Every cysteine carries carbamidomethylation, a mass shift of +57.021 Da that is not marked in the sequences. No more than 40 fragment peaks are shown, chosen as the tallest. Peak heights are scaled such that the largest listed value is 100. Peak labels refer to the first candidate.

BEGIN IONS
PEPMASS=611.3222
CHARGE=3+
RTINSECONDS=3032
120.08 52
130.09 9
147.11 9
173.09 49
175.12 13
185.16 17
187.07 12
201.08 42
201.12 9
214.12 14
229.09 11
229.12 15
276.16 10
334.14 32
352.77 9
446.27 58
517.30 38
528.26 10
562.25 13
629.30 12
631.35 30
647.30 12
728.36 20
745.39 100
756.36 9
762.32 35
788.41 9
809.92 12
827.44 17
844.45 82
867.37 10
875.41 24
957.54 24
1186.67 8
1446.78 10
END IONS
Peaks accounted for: {"175.12": "y1 +R", "276.16": "y2 +T", "446.27": "y4 +GI", "517.30": "y5 +A", "631.35": "y6 +N", "745.39": "y7 +N", "844.45": "y8 +V", "957.54": "y9 +L", "201.08": "b2 +AE", "647.30": "b6", "762.32": "b7 +D", "875.41": "b8 +I", "728.36": "y7-NH3", "827.44": "y8-NH3", "629.30": "b6-H2O", "173.09": "a2", "187.07": "internal GE", "201.12": "internal ID-CO", "214.12": "internal VN", "229.09": "internal NN", "229.12": "internal ID", "334.14": "internal EFG", "120.08": "imm. F"}
Candidate sequences:
  AEFGEIDILVNNAGITR - confident, 99%
Mods: none
Elemental formula: C80H130N22O27
Theoretical neutral mass: 1830.9476 Da
Stretches of unproven order: A1-E2, F3-I6, G14-I15

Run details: Protease: trypsin. The spectra come from Orbitrap Exploris 480, and fragmentation was by HCD.